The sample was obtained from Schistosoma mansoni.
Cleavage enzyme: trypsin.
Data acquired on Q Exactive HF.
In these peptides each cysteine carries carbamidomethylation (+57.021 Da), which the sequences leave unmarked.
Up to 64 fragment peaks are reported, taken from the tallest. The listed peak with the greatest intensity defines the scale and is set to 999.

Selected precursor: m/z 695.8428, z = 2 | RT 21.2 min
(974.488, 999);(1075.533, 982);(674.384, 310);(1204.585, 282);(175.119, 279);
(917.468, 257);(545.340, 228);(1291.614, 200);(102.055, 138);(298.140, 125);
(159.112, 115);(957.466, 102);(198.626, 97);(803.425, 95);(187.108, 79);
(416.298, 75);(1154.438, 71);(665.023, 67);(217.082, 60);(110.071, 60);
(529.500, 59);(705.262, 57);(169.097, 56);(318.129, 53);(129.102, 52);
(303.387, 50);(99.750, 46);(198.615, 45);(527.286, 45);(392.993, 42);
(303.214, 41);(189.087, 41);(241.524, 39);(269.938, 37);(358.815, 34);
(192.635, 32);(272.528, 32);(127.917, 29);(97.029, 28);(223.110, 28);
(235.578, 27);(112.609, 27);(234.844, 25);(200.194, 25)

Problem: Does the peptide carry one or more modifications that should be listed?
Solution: None.

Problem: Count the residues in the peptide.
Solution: Peptide length = 12 residues.

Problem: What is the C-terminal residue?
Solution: Arginine [R].

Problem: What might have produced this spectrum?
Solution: VSETGNEEELKR
Reliability: 0.99

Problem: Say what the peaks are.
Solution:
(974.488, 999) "y8";(1075.533, 982) "y9";(674.384, 310) "y5";(1204.585, 282) "y10";(175.119, 279) "y1";
(917.468, 257) "y7";(545.340, 228) "y4";(1291.614, 200) "y11";(102.055, 138) "immonium E";(298.140, 125) "b3-18";
(159.112, 115) "a2";(957.466, 102) "y8-17";(198.626, 97) "n/a";(803.425, 95) "y6";(187.108, 79) "b2";
(416.298, 75) "y3";(1154.438, 71) "n/a";(665.023, 67) "n/a";(217.082, 60) "internal-SE";(110.071, 60) "n/a";
(529.500, 59) "n/a";(705.262, 57) "n/a";(169.097, 56) "b2-18";(318.129, 53) "internal-SET";(129.102, 52) "n/a";
(303.387, 50) "n/a";(99.750, 46) "n/a";(198.615, 45) "n/a";(527.286, 45) "n/a";(392.993, 42) "n/a";
(303.214, 41) "y2";(189.087, 41) "internal-SE-28";(241.524, 39) "n/a";(269.938, 37) "n/a";(358.815, 34) "n/a";
(192.635, 32) "n/a";(272.528, 32) "n/a";(127.917, 29) "n/a";(97.029, 28) "n/a";(223.110, 28) "n/a";
(235.578, 27) "n/a";(112.609, 27) "n/a";(234.844, 25) "n/a";(200.194, 25) "n/a"

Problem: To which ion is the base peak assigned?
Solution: At m/z 974.488 the ion is y8, which denotes the last 8 residues (GNEEELKR), charge 1+.

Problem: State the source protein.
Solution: ATP-binding cassette, sub-family E (Oabp),member, putative (A0A3Q0KKN9), residues 338 to 349.

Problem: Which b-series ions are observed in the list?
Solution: b2.